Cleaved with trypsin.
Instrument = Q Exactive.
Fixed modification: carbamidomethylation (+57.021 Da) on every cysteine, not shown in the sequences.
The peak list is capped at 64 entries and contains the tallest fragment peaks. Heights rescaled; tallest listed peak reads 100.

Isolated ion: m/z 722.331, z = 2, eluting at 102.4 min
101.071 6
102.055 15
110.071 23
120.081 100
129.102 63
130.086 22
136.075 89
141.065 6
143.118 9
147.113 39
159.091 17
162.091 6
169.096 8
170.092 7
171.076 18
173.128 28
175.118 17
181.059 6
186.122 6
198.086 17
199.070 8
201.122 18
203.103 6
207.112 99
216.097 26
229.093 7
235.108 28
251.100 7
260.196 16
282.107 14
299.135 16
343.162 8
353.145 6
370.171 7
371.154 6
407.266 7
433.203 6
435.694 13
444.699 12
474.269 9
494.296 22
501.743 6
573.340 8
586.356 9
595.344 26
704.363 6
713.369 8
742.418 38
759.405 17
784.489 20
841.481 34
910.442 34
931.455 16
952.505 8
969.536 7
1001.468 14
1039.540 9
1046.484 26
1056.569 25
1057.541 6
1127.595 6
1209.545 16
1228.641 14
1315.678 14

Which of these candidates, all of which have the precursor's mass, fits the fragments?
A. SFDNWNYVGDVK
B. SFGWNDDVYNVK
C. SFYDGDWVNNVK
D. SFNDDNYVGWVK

Selected: C, SFYDGDWVNNVK. The b and y ions that match come to 3 for A, 3 for B, 8 for C and 3 for D.

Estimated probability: 99%
Annotation: 120.081 F immonium, 129.102 y_1-H2O, 130.086 y_1-NH3, 136.075 Y immonium, 147.113 y_1, 159.091 W immonium, 207.112 a_2, 229.093 internal-NN, 235.108 b_2, 370.171 a_3, 474.269 y_4, 573.340 y_5, 759.405 y_6, 931.455 y_8, 1046.484 y_9, 1209.545 y_10